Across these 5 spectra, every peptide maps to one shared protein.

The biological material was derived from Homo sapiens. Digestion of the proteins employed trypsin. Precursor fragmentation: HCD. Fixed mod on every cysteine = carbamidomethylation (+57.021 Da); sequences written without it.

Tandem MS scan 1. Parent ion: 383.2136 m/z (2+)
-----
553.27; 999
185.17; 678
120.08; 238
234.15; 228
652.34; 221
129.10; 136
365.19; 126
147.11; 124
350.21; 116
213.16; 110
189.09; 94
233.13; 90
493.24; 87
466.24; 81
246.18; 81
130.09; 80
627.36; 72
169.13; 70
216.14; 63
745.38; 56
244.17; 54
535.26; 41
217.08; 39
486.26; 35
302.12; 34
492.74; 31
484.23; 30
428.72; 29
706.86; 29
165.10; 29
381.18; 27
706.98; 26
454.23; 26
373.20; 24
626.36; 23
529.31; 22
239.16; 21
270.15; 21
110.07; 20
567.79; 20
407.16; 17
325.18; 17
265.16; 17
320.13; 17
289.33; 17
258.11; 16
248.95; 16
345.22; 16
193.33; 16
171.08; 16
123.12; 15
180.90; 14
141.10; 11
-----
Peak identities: {"147.11": "y1 +K", "234.15": "y2 +S", "365.19": "y3 +M", "466.24": "y4 +T", "553.27": "y5 +S", "652.34": "y6 +V", "213.16": "b2 +LV", "129.10": "y1-H2O", "130.09": "y1-NH3", "216.14": "y2-H2O", "535.26": "y5-H2O", "185.17": "a2", "171.08": "int. ST-H2O", "189.09": "int. ST", "302.12": "int. STM-H2O", "320.13": "int. STM", "407.16": "int. STMS"}
Candidates:
1) LVSTMSK: 0.99

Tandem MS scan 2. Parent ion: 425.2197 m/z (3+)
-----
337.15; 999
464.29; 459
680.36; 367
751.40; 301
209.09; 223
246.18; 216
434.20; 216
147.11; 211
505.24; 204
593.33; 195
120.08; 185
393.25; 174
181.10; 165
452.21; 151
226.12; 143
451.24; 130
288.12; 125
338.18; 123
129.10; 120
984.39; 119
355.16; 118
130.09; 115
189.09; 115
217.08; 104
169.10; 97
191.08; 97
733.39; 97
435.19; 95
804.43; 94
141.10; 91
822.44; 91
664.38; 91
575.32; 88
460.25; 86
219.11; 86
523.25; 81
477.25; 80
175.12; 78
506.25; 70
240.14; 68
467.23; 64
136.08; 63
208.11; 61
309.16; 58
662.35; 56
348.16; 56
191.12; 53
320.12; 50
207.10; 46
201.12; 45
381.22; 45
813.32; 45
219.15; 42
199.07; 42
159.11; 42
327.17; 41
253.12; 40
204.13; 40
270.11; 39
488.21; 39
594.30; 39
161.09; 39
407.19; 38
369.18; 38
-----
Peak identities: {"147.11": "y1 +K", "246.18": "y2 +V", "393.25": "y3 +F", "464.29": "y4 +A", "593.33": "y5 +E", "680.36": "y6 +S", "751.40": "y7 +A", "822.44": "y8 +A", "460.25": "y9++ +P", "355.16": "b3 +EPQ", "452.21": "b4 +P", "523.25": "b5 +A", "129.10": "y1-H2O", "130.09": "y1-NH3", "575.32": "y5-H2O", "662.35": "y6-H2O", "733.39": "y7-H2O", "804.43": "y8-H2O", "451.24": "y9-H2O++", "209.09": "b2-H2O", "337.15": "b3-H2O", "434.20": "b4-H2O", "435.19": "b4-NH3", "505.24": "b5-H2O", "327.17": "a3", "141.10": "int. PA-CO", "169.10": "int. PA", "189.09": "int. SE-CO", "191.12": "int. AF-CO", "199.07": "int. SE-H2O", "217.08": "int. SE", "219.11": "int. AF", "226.12": "int. PQ", "240.14": "int. PAA", "270.11": "int. ASE-H2O", "288.12": "int. ASE", "348.16": "int. EAF", "120.08": "immonium F"}
Candidates:
1) EPQPAASEAFVK: 0.99

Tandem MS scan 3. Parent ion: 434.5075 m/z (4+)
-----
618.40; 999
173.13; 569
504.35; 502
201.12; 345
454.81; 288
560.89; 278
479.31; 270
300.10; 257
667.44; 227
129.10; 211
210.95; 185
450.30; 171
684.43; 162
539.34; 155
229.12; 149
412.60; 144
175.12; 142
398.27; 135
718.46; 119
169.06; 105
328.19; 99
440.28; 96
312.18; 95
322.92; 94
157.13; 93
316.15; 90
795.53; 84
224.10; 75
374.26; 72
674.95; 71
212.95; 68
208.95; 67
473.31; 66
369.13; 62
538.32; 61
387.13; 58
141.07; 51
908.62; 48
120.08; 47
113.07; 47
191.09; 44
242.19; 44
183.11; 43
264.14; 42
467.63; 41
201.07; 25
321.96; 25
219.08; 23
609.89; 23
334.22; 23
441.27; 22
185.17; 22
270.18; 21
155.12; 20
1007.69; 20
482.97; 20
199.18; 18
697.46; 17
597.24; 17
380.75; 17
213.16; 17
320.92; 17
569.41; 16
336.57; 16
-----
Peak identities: {"175.12": "y1 +R", "312.18": "y2 +H", "440.28": "y3 +K", "539.34": "y4 +V", "270.18": "y4++", "667.44": "y5 +K", "334.22": "y5++", "795.53": "y6 +K", "398.27": "y6++", "908.62": "y7 +L", "454.81": "y7++", "1007.69": "y8 +V", "504.35": "y8++", "336.57": "y8+++", "560.89": "y9++ +I", "374.26": "y9+++", "618.40": "y10++ +D", "412.60": "y10+++", "674.95": "y11++ +L", "450.30": "y11+++", "718.46": "y12++ +S", "479.31": "y12+++", "169.06": "b2 +[-17.0265]-QG", "300.10": "b3 +M", "387.13": "b4 +S", "609.89": "y10-NH3++", "369.13": "b4-H2O", "597.24": "b6-H2O", "141.07": "a2", "173.13": "int. SL-CO", "183.11": "int. SL-H2O", "185.17": "int. IV-CO", "191.09": "int. MS-CO", "201.07": "int. MS-H2O", "201.12": "int. SL", "213.16": "int. IV", "219.08": "int. MS", "229.12": "int. LD", "242.19": "int. LK", "316.15": "int. SLD", "328.19": "int. DIV", "441.27": "int. LDIV"}
Candidates:
1) [-17.0265]-QGMSLDIVLKKVKHR: 0.99

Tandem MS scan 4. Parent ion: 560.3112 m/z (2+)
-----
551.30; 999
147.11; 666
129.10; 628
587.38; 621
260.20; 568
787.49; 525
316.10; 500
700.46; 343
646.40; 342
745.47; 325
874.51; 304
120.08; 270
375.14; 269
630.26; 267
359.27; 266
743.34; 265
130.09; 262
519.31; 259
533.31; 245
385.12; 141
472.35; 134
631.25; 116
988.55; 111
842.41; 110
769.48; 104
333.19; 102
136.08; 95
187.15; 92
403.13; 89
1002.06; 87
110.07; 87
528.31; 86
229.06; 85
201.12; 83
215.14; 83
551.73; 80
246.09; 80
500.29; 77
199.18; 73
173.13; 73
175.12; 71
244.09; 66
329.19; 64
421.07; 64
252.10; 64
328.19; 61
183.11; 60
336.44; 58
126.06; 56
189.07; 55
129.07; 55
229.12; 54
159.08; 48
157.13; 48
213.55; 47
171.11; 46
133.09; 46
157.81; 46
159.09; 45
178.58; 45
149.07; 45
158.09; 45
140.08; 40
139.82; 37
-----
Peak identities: {"147.11": "y1 +K", "260.20": "y2 +L", "359.27": "y3 +V", "472.35": "y4 +I", "587.38": "y5 +D", "700.46": "y6 +L", "787.49": "y7 +S", "129.10": "y1-H2O", "130.09": "y1-NH3", "769.48": "y7-H2O", "316.10": "b3-NH3", "403.13": "b4-NH3", "630.26": "b6-H2O", "631.25": "b6-NH3", "743.34": "b7-H2O", "842.41": "b8-H2O", "158.09": "a2", "528.31": "prec-CH4SO++", "551.30": "prec-H2O++", "173.13": "int. SL-CO", "183.11": "int. SL-H2O", "201.12": "int. SL", "229.12": "int. LD", "328.19": "int. DIV"}
Candidates:
1) QGM[+15.9949]SLDIVLK: 0.99

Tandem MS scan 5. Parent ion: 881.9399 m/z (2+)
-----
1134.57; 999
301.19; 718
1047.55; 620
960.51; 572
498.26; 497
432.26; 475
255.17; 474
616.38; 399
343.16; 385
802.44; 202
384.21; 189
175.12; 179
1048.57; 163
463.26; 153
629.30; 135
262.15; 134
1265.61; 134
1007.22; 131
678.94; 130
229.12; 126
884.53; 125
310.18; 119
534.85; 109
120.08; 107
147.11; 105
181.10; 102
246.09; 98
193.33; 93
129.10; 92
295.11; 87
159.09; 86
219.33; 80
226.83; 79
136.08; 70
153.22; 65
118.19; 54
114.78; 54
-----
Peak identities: {"175.12": "y1 +R", "262.15": "y2 +S", "432.26": "y4 +GL", "616.38": "y6 +AL", "802.44": "y8 +AD", "960.51": "y10 +GT", "1047.55": "y11 +S", "1134.57": "y12 +S", "1265.61": "y13 +M", "255.17": "b2 +[+42.0106]-LV", "384.21": "b3 +E", "498.26": "b4 +N", "629.30": "b5 +M", "229.12": "int. VE", "246.09": "int. NM", "343.16": "int. VEN"}
Candidates:
1) [+42.0106]-LVENMSSGTADALGLSR: 0.99

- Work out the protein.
  PRKCA-binding protein (PICK1, Q9NRD5).

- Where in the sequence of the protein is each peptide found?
  QGMSLDIVLK (110-119), QGMSLDIVLKKVKHR (110-124), LVENMSSGTADALGLSR (125-141), EPQPAASEAFVK (198-209), LVSTMSK (337-343).

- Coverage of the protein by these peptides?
  Of the 415 residues in the protein, the peptides cover 51, or 12%.